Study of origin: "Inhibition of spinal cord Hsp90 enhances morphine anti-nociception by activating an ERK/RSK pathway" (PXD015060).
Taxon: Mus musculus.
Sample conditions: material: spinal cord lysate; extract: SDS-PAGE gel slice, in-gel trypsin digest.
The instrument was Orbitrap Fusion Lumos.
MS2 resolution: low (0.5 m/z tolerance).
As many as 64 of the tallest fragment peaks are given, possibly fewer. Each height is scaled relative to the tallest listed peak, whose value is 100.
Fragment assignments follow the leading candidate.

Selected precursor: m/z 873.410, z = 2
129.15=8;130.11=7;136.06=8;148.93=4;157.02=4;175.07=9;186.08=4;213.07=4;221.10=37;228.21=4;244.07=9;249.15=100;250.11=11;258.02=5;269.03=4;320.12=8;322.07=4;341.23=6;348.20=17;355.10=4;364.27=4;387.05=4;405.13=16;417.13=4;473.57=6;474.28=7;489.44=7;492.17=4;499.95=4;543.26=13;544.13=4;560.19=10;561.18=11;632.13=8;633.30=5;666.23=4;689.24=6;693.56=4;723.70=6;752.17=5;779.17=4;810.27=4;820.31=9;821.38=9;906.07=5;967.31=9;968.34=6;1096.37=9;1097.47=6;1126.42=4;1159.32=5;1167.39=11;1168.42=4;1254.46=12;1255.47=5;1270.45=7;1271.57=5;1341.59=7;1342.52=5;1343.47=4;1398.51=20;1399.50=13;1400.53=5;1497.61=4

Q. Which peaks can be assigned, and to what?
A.
560.19  y(4)
689.24  y(5) +E
820.31  y(6) +M
967.31  y(7) +F
1096.37  y(8) +E
1167.39  y(9) +A
1254.46  y(10) +S
1341.59  y(11) +S
1398.51  y(12) +G
1497.61  y(13) +V
249.15  b(2) +[Gln->pyro-Glu]-QH
348.20  b(3) +V
405.13  b(4) +G
492.17  b(5) +S
779.17  b(8) +SAE
543.26  y(4)-NH3
387.05  b(4)-H2O
561.18  b(6)-H2O
632.13  b(7)-H2O
221.10  a(2)
320.12  a(3)
544.13  y(4)-NH3+i
633.30  b(7)-H2O+i
968.34  y(7)+i
1097.47  y(8)+i
1255.47  y(10)+i
1342.52  y(11)+i
1399.50  y(12)+i

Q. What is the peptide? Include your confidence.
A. [Gln->pyro-Glu]-QHVGSSAEFMEAWRK
Probability: 99%

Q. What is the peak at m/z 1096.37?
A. mz=1096.37; ion=y(8); description=the last 8 residues (EFMEAWRK), charge 1+

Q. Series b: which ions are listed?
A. b2, b3, b4, b5 and b8.

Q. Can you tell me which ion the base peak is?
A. That's b(2) at m/z 249.15, in other words the first 2 residues (QH), charge 1+.